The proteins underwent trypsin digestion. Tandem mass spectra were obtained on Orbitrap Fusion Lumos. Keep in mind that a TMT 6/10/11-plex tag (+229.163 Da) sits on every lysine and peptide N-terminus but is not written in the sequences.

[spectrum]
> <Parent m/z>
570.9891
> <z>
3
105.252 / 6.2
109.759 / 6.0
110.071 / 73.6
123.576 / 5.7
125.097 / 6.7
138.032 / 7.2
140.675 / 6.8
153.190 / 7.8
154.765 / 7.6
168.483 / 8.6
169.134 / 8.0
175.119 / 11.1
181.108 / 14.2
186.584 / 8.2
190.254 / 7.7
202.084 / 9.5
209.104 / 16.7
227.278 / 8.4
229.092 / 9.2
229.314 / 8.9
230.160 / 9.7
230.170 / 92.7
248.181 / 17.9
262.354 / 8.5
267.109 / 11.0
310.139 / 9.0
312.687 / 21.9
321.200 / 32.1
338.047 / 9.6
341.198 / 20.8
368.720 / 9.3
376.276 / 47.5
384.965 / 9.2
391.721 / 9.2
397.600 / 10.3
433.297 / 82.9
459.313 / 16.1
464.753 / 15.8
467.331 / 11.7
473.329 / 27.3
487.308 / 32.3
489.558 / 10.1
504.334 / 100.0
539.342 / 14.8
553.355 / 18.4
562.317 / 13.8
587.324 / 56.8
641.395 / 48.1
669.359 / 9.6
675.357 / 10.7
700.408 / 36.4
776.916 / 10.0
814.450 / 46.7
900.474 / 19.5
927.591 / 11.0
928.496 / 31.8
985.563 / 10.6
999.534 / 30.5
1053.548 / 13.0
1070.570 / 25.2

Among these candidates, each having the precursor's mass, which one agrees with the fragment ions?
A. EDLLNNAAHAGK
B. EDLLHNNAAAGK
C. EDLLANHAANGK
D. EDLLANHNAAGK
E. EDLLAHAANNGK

Which one? A, EDLLNNAAHAGK. Matches among the b and y ions: 11 for A, 5 for B, 4 for C, 5 for D and 4 for E.

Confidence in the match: very high
What each peak is: 504.33 = y3, 230.17 = tag ion, 433.30 = y2, 110.07 = imm H, 587.32 = b3, 641.40 = y4, 376.28 = y1, 814.45 = b5, 700.41 = b4, 487.31 = y3-NH3, 321.20 = y4²⁺, 928.50 = b6, 999.53 = b7, 1070.57 = b8, 312.69 = y4-NH3²⁺, 209.10 = AH internal, 181.11 = AH-CO internal, 1053.55 = b8-NH3, 229.09 = NN internal